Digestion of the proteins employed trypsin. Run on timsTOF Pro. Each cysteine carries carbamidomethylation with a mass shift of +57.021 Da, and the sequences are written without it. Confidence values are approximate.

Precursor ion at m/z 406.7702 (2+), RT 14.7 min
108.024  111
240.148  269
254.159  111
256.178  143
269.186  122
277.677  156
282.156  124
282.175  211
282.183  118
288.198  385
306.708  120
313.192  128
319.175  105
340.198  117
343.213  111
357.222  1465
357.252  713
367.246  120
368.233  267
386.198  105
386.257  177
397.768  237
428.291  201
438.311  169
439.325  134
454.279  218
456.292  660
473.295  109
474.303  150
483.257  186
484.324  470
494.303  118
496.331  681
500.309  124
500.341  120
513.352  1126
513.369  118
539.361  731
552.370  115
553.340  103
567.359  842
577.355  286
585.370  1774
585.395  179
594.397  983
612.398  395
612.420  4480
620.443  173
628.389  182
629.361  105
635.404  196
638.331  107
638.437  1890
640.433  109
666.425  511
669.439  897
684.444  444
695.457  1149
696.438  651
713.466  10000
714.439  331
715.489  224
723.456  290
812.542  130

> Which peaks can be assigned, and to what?
357.252 [y3+], 513.352 [y4+], 612.420 [y5+], 306.708 [y5++], 713.466 [y6+], 456.292 [b4+], 553.340 [b5+], 666.425 [b6+], 496.331 [y4-NH3+], 695.457 [y6-H2O+], 696.438 [y6-NH3+], 282.183 [b3-H2O+], 638.437 [a6+], 397.768 [precursor-H2O++], 254.159 [internal-RP], 256.178 [internal-VR], 357.222 [internal-TVR], 367.246 [internal-RPL], 454.279 [internal-TVRP]

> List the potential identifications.
#1 VTVRPLK (prob. 0.99)